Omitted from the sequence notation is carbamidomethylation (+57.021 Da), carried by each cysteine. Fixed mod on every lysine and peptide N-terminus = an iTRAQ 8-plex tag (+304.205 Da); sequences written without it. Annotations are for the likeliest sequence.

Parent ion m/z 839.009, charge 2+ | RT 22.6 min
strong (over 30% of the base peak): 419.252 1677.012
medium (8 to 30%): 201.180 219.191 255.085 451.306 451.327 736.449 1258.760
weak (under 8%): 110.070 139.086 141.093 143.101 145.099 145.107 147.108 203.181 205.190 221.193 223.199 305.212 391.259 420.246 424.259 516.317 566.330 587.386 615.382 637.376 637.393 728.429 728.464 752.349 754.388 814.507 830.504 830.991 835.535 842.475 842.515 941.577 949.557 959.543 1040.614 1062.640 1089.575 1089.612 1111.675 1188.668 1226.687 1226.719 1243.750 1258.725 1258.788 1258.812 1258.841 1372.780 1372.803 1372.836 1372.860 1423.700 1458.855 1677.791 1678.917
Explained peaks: 451.327: y1; 637.376: y3; 736.449: y4; 835.535: y5; 949.557: y6; 1062.640: y7; 1258.760: y9; 419.252: b1; 516.317: b2; 615.382: b3; 728.464: b4; 842.515: b5; 941.577: b6; 1111.675: b8; 1226.719: b9; 391.259: a1; 587.386: a3; 814.507: a5; 830.504: precursor-NH3^2+; 424.259: int PVLN; 305.212: tag ion
Possible identities:
1. NPVLNVVADK - confident, 99%
Formula: C61[13C]14H129N19[15N]2O21 | Theoretical neutral mass: 1676.0082 Da | Matched intensity: 33% | Observed mass: 1676.003 Da | Residues the ladder does not order: none

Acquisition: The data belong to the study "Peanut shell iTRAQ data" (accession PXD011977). Biological source: Arachis hypogaea. Recorded for this sample: run type: fraction series; material: shell; extract: high-pH reversed-phase peptide fraction; itraq channels: mixed treatment conditions. Digested with trypsin. The instrument used was TripleTOF 5600.